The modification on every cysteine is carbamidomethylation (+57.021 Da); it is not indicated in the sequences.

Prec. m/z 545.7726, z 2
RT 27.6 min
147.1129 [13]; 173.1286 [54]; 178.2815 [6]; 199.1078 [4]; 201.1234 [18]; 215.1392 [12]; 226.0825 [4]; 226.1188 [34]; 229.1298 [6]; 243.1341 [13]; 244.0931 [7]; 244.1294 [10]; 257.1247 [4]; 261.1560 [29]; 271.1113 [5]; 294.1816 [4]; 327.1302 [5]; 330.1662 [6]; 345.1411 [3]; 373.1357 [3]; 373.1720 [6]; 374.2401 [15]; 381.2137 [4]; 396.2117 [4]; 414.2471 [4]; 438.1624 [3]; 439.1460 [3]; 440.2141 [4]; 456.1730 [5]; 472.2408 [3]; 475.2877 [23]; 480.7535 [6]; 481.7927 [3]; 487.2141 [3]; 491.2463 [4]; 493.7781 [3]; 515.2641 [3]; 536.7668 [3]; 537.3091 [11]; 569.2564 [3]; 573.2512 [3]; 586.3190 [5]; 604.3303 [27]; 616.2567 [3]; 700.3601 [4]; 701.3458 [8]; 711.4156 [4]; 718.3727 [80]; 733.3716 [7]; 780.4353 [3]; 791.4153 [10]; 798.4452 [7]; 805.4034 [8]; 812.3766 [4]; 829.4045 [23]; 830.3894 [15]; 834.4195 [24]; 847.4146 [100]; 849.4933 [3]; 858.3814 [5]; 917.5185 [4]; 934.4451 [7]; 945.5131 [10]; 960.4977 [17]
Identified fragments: 147.1129 = y(1)+ | 261.1560 = y(2)+ | 374.2401 = y(3)+ | 475.2877 = y(4)+ | 604.3303 = y(5)+ | 718.3727 = y(6)+ | 847.4146 = y(7)+ | 960.4977 = y(8)+ | 480.7535 = y(8)++ | 244.1294 = b(2)+ | 373.1720 = b(3)+ | 487.2141 = b(4)+ | 616.2567 = b(5)+ | 830.3894 = b(7)+ | 586.3190 = y(5)-H2O+ | 700.3601 = y(6)-H2O+ | 701.3458 = y(6)-NH3+ | 829.4045 = y(7)-H2O+ | 472.2408 = y(8)-NH3++ | 226.1188 = b(2)-H2O+ | 812.3766 = b(7)-H2O+ | 536.7668 = prec-H2O++ | 215.1392 = internal TL | 226.0825 = internal EN-H2O | 243.1341 = internal LE | 244.0931 = internal EN | 327.1302 = internal NET-H2O | 345.1411 = internal NET | 373.1357 = internal ENE
Call: [Carbamyl]-SLENETLNK - 90%
Modifications: carbamylation on the N-terminus
Chemical formula: C44H75N13O19
Calculated mass: 1089.5302 Da
Error: +0.4 ppm
Explained intensity: 65%
Bond coverage: 8 of 8
Precursor neutral mass: 1089.531 Da

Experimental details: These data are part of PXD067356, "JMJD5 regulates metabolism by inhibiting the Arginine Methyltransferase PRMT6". The study's record names Homo sapiens and Mus musculus. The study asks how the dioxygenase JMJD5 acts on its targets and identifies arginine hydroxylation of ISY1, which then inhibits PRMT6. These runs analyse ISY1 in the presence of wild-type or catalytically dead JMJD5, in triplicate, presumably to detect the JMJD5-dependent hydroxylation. Conditions of this sample: genotype: JMJD5 catalytically dead mutant. Digestion: trypsin. How were the spectra acquired? On Orbitrap Fusion Lumos, using HCD.